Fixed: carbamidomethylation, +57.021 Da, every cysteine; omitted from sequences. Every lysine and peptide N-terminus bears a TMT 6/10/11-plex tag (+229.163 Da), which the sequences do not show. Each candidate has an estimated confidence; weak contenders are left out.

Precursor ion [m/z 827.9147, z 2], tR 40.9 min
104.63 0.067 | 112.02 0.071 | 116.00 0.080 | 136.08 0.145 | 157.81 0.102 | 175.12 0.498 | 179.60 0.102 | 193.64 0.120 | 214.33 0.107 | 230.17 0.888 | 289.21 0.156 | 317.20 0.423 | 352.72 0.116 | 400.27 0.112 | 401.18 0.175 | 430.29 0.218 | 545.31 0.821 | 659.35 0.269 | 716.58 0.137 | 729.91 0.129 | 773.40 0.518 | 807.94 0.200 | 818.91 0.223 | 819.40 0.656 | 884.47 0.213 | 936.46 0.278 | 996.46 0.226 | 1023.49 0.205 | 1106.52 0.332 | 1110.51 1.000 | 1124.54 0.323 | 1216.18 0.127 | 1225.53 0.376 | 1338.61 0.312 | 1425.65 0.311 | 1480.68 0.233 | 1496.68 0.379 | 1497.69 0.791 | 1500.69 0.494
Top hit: SLDNNYSTLNER, 99%
Calculated mass: 1653.8161 Da | Mass error: -0.8 ppm | Matched intensity: 67% | Bonds covered: 9 of 11 | Taxon: Felis catus | Order taken from the database: L9-E11
Annotated peaks:
136.08	imm. Y
175.12	y1+
230.17	intact tag
289.21	a1+
317.20	b1+
401.18	y3-NH3+
430.29	b2+
545.31	b3+
659.35	b4+
773.40	b5+
818.91	prec-H2O++
819.40	prec-NH3++
936.46	b6+
996.46	y8+
1023.49	b7+
1106.52	b8-H2O+
1110.51	y9+
1124.54	b8+
1225.53	y10+
1338.61	y11+

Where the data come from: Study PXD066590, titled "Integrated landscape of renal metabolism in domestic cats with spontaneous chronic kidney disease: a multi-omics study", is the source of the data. Biological source: Felis catus. The sample: material: kidney cortex. Digestion protease: trypsin. The mass spectrometer was Orbitrap Fusion Lumos.